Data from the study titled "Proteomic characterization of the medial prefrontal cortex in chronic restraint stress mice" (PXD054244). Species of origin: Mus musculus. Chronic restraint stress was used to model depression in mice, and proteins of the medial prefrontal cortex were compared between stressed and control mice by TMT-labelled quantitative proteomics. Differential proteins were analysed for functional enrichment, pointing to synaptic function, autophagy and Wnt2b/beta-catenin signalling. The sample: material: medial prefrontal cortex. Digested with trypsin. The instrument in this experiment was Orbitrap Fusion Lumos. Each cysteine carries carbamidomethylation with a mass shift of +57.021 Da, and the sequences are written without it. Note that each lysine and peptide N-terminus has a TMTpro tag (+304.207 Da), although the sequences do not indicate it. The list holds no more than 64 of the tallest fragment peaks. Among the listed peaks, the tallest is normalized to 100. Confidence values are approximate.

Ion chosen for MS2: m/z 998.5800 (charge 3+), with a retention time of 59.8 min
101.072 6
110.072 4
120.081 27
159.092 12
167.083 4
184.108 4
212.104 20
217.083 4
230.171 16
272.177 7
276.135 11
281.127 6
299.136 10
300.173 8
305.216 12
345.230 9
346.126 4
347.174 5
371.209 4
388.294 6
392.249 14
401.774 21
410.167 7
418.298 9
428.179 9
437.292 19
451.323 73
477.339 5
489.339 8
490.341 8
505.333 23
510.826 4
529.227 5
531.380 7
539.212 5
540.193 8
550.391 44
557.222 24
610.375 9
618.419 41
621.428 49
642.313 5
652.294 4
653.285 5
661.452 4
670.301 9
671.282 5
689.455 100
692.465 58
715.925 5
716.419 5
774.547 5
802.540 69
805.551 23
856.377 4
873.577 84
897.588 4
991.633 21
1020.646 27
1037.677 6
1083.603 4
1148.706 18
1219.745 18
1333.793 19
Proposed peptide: SILALAFQANPNSEEIWLAAVK [fairly confident]
Modified residues: only the fixed ones | Calculated mass: 2992.6883 Da | Share of listed intensity explained: 81% | Cleavages seen: 16 of 21 | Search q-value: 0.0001 | Neutral mass: 2992.718 Da | Stretches of unproven order: P11-I16
Interpreted peaks: 101.072 imm. Q, 120.081 imm. F, 159.092 imm. W, 184.108 int NP-28, 212.104 int NP, 217.083 int SE, 272.177 int IW-28, 276.135 int FQ, 281.127 int PNS-18, 299.136 int PNS, 300.173 int IW, 305.216 whole tag, 346.126 int SEE, 347.174 int AFQ, 371.209 int WLA, 392.249 b1, 428.179 int PNSE, 451.323 y1, 477.339 a2, 505.333 b2, 550.391 y2, 557.222 int PNSEE, 618.419 b3, 621.428 y3, 689.455 b4, 692.465 y4, 716.419 y10-18^2, 774.547 a5, 802.540 b5, 805.551 y5, 873.577 b6, 991.633 y6, 1020.646 b7, 1148.706 b8, 1219.745 b9, 1333.793 b10